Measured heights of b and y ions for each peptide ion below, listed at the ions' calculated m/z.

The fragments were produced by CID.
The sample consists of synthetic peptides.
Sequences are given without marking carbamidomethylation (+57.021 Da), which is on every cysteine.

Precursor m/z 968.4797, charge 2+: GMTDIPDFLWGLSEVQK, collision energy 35
1789.847 (2) "b16"
1661.788 (2) "b15"
1562.720 (1) "b14"
1531.816 (2) "y13"
1433.677 (2) "b13"
1418.731 (100) "y12"
1346.645 (5) "b12"
1321.679 (3) "y11"
1233.561 (2) "b11"
1206.652 (5) "y10"
1176.539 (8) "b10"
1059.583 (10) "y9"
990.460 (5) "b9"
946.499 (21) "y8"
877.376 (5) "b8"
874.449 (4) "y15(2+)"
823.925 (1) "y14(2+)"
766.411 (9) "y13(2+)"
760.420 (23) "y7"
709.869 (6) "y12(2+)"
703.398 (2) "y6"
590.314 (10) "y5"
518.228 (22) "b5"
503.282 (3) "y4"
405.144 (4) "b4"
374.240 (2) "y3"

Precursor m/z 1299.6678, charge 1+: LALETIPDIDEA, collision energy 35
1210.620 (36) "b11"
1115.547 (4) "y10"
1081.578 (3) "b10"
1002.463 (4) "y9"
966.551 (7) "b9"
873.420 (7) "y8"
853.467 (3) "b8"
772.372 (8) "y7"
738.440 (2) "b7"
659.288 (100) "y6"
641.387 (18) "b6"
528.303 (2) "b5"
427.255 (1) "b4"

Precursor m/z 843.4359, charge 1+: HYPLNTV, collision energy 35
726.357 (9) "b6"
706.377 (20) "y6"
625.309 (7) "b5"
543.314 (100) "y5"
511.266 (3) "b4"
398.182 (1) "b3"
333.177 (3) "y3"
301.130 (4) "b2"

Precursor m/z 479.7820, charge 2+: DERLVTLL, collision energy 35
827.462 (93) "b7"
714.487 (48) "y6"
613.330 (89) "b5"
558.386 (3) "y5"
514.262 (5) "b4"
445.302 (4) "y4"
414.235 (100) "b7(2+)"
401.178 (15) "b3"
357.693 (3) "b6(2+)"
346.234 (47) "y3"
245.186 (28) "y2"

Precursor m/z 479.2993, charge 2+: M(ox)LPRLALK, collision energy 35
811.486 (92) "b7"
810.556 (4) "y7"
698.402 (79) "b6"
697.472 (100) "y6"
627.365 (5) "b5"
600.419 (3) "y5"
514.281 (4) "b4"
444.318 (5) "y4"
406.247 (5) "b7(2+)"
349.705 (30) "b6(2+)"
331.234 (4) "y3"
314.186 (5) "b5(2+)"
300.713 (1) "y5(2+)"
261.127 (12) "b2"
260.197 (13) "y2"
147.113 (11) "y1"

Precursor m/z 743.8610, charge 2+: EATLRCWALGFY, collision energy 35
1305.641 (3) "b11"
1286.635 (1) "y10"
1185.587 (2) "y9"
1158.572 (15) "b10"
1101.551 (44) "b9"
1072.503 (4) "y8"
988.467 (25) "b8"
917.430 (13) "b7"
916.402 (4) "y7"
756.372 (1) "y6"
731.350 (2) "b6"
679.340 (2) "y11(2+)"
653.324 (100) "b11(2+)"
643.821 (23) "y10(2+)"
593.297 (3) "y9(2+)"
579.790 (17) "b10(2+)"
571.320 (11) "b5"
570.292 (13) "y5"
551.279 (5) "b9(2+)"
499.255 (12) "y4"
494.737 (2) "b8(2+)"
459.219 (3) "b7(2+)"
415.219 (1) "b4"
386.171 (10) "y3"
329.150 (8) "y2"

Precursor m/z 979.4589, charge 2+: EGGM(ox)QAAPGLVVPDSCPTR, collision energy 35
1585.698 (1) "b16"
1567.790 (1) "y15"
1439.731 (3) "y14"
1368.694 (14) "y13"
1338.636 (4) "b14"
1297.657 (100) "y12"
1200.604 (3) "y11"
1143.583 (2) "y10"
1126.556 (42) "b12"
1030.499 (11) "y9"
1027.488 (15) "b11"
931.430 (32) "y8"
928.419 (8) "b10"
914.938 (2) "y18(2+)"
886.427 (2) "y17(2+)"
857.916 (1) "y16(2+)"
832.362 (88) "y7"
758.314 (1) "b8"
735.309 (1) "y6"
661.261 (19) "b7"
620.282 (7) "y5"
590.224 (3) "b6"
572.295 (22) "y10(2+)"
533.250 (2) "y4"
519.187 (1) "b5"
373.219 (5) "y3"

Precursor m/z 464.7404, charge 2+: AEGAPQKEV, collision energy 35
811.394 (34) "b8"
728.394 (36) "y7"
682.352 (10) "b7"
671.372 (4) "y6"
600.335 (100) "y5"
554.257 (7) "b6"
429.222 (2) "y8(2+)"
426.198 (3) "b5"
406.201 (36) "b8(2+)"
375.224 (8) "y3"
364.701 (3) "y7(2+)"
329.146 (53) "b4"
300.671 (25) "y5(2+)"
258.108 (15) "b3"
247.129 (3) "y2"
201.087 (18) "b2"

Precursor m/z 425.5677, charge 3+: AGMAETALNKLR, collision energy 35
602.329 (27) "y11(2+)"
573.819 (73) "y10(2+)"
508.298 (100) "y9(2+)"
472.780 (28) "y8(2+)"
408.259 (9) "y7(2+)"
357.735 (2) "y6(2+)"
331.143 (4) "b4"
260.106 (4) "b3"
129.066 (2) "b2"

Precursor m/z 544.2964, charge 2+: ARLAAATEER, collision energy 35
913.474 (30) "b9"
860.447 (35) "y8"
784.431 (100) "b8"
747.363 (20) "y7"
676.326 (14) "y6"
655.389 (8) "b7"
605.289 (9) "y5"
554.341 (7) "b6"
534.252 (10) "y4"
508.778 (5) "y9(2+)"
483.304 (9) "b5"
457.241 (11) "b9(2+)"
433.204 (3) "y3"
430.727 (2) "y8(2+)"
412.267 (4) "b4"
341.230 (2) "b3"
304.162 (83) "y2"
228.146 (8) "b2"
175.119 (14) "y1"

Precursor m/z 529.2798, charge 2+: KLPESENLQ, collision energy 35
911.483 (100) "b8"
816.373 (96) "y7"
798.399 (21) "b7"
719.321 (5) "y6"
684.356 (17) "b6"
590.278 (20) "y5"
555.314 (11) "b5"
503.246 (11) "y4"
468.282 (20) "b4"
456.245 (22) "b8(2+)"
399.703 (4) "b7(2+)"
374.203 (11) "y3"
260.160 (12) "y2"
242.186 (44) "b2"
234.644 (2) "b4(2+)"